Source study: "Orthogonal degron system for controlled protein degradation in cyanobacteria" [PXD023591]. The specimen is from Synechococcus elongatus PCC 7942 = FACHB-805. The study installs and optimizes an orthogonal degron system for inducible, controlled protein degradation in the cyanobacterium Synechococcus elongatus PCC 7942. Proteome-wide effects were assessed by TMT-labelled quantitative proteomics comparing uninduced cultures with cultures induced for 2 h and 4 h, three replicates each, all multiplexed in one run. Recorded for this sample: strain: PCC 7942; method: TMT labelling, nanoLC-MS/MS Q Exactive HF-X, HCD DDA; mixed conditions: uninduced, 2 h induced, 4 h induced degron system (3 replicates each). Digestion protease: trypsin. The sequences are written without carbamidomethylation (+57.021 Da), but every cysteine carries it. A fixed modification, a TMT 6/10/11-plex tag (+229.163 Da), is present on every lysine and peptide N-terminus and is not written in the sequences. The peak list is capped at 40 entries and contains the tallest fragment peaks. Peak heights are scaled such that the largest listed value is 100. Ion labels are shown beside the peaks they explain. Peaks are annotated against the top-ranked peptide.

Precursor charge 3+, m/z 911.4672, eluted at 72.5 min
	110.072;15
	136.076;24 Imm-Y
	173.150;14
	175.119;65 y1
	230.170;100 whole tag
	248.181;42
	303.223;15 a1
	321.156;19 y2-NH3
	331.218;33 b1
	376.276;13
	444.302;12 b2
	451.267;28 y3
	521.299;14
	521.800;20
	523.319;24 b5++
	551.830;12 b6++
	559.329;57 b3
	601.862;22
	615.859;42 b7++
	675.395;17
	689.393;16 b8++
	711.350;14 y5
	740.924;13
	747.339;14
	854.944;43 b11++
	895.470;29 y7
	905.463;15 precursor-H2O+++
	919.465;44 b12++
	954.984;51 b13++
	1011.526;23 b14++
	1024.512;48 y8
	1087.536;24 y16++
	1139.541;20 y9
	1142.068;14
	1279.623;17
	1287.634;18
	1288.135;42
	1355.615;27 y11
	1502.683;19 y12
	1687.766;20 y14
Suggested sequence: TIDKEGQFSEDEALMELYR
Certainty: firm, 99%
Mods: only the fixed ones; Molecular formula: C114[13C]8H192N26[15N]2O40S; Precursor error: +0.6 ppm; Intensity explained: 75%; Neutral mass: 2731.380 Da; Residues the ladder does not order: K4-E5, S9-E10, M15-E16, L17-Y18